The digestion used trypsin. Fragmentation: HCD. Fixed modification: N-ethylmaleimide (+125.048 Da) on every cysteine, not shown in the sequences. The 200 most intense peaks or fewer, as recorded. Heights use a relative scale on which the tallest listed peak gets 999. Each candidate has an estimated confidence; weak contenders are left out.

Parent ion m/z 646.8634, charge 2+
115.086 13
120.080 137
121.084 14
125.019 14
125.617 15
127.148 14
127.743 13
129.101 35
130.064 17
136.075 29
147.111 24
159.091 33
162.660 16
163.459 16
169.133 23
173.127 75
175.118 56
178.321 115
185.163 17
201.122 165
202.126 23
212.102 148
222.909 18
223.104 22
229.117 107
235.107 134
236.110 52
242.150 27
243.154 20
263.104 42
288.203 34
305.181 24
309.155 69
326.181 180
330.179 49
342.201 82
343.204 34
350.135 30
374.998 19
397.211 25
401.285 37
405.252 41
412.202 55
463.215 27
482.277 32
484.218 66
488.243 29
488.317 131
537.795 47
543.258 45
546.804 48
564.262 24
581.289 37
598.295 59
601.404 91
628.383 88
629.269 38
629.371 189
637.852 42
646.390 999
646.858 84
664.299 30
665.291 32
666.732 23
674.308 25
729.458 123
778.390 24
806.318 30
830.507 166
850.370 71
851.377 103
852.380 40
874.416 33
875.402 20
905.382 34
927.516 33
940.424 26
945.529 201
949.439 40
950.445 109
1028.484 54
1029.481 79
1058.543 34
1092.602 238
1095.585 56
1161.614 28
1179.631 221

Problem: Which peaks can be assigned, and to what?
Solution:
175.118 → y1
288.203 → y2
401.285 → y3
488.317 → y4
601.404 → y5
729.458 → y6
830.507 → y7
945.529 → y8
1092.602 → y9
546.804 → y9(2+)
1179.631 → y10
201.122 → b2
463.215 → b4
564.262 → b5
927.516 → y8-18
537.795 → y9-18(2+)
1161.614 → y10-18
330.179 → b3-18
674.308 → b6-18
874.416 → b8-18
875.402 → b8-17
173.127 → a2
637.852 → parent-18(2+)
646.858 → parent(2+)
235.107 → internal-SF
242.150 → internal-QL
350.135 → internal-SFD
120.080 → F immonium
121.084 → F immonium+i
202.126 → b2+i
236.110 → internal-SF+i

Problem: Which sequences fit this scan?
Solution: ISFDTQLSLIR (prob. 99%)